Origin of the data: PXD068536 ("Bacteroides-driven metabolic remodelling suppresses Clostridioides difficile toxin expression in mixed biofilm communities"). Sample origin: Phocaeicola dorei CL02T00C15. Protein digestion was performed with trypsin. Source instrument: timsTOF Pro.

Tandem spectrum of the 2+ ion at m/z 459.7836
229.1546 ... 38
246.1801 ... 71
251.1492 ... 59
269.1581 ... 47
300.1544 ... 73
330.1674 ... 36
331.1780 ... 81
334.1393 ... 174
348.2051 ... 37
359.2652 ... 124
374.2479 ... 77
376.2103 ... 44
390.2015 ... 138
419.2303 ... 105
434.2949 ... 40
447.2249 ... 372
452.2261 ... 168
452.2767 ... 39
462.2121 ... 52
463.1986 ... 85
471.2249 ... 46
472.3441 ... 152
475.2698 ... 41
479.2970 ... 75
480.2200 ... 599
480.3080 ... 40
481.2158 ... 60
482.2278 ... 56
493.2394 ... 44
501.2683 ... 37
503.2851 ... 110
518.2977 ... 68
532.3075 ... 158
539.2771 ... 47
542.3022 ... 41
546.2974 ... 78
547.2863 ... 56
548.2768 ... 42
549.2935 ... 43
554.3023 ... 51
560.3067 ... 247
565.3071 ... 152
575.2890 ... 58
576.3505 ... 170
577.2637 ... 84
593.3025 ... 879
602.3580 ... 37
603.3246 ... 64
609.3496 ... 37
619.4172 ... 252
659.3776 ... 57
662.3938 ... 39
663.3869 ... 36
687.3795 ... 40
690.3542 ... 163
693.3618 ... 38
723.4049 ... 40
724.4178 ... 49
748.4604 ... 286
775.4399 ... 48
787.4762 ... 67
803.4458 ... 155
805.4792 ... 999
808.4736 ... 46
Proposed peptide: LGEFLIVK 99%
Modified residues: none; Calculated monoisotopic mass: 917.5586 Da; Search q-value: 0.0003; Observed mass: 917.553 Da; Order taken from the database: V7-K8
Interpreted peaks:
  229.1546 y2-NH3
  246.1801 y2
  300.1544 b3
  334.1393 int. GEF
  359.2652 y3
  390.2015 int. EFL
  419.2303 a4
  447.2249 b4
  472.3441 y4
  503.2851 int. EFLI
  542.3022 b5-H2O
  560.3067 b5
  619.4172 y5
  748.4604 y6
  787.4762 y7-H2O
  805.4792 y7